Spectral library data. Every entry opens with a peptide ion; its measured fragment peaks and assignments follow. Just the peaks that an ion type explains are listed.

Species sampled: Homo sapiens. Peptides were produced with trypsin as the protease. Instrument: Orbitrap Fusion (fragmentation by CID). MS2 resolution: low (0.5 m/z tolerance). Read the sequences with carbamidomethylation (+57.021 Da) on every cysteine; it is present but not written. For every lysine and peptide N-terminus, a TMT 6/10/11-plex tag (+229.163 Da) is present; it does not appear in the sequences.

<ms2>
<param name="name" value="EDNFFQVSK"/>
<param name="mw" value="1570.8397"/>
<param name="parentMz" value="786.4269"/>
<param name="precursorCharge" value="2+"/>
<mass_to_charge>1214.72 1213.67 1196.67 1109.57 1099.74 1098.69 1081.61 1010.65 984.65 982.51 882.47 854.40 837.56 777.82 735.41 690.39 673.45 588.26 562.38 474.23 463.34 376.29 359.22 331.18</mass_to_charge>
<int>10.7 27.4 18.6 36.0 15.0 100.0 9.6 52.0 21.2 8.9 27.9 6.2 34.3 66.4 29.6 24.4 8.9 16.4 32.4 74.6 42.5 23.1 16.7 7.7</int>
<annotation>"y8 isotope" "y8" "b8 or y8-NH3" "b7" "y7 isotope" "y7" "y7-NH3 or a7" "b6" "y6" "a6" "b5" "a5" "y5" "p-H2O^2" "b4" "y4" "y4-NH3" "b3" "y3" "b2" "y2" "y1" "b1" "a1"</annotation>
</ms2>
Confidence in the match: almost certain

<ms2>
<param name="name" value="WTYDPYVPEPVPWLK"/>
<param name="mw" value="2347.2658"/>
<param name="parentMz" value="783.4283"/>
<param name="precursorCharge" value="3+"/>
<mass_to_charge>1577.82 1576.84 1381.54 1380.72 1195.73 1194.68 1155.57 1154.64 1056.37 1055.49 969.51 968.56 773.41 772.40 647.43 598.12 577.97 484.88 386.74 376.32</mass_to_charge>
<int>4.0 4.2 2.5 3.7 8.4 9.7 23.2 34.2 3.3 5.6 2.9 5.7 3.0 9.8 3.3 100.0 11.6 10.0 10.0 3.9</int>
<annotation>"b11 isotope" "b11" "b9 isotope" "b9" "y8 isotope" "y8" "b7 isotope" "b7" "b6 isotope" "b6" "y6 isotope" "y6" "y4 isotope" "y4" "y9^2" "y8^2" "b7^2" "y6^2" "y4^2" "y1"</annotation>
</ms2>
Confidence in the match: almost certain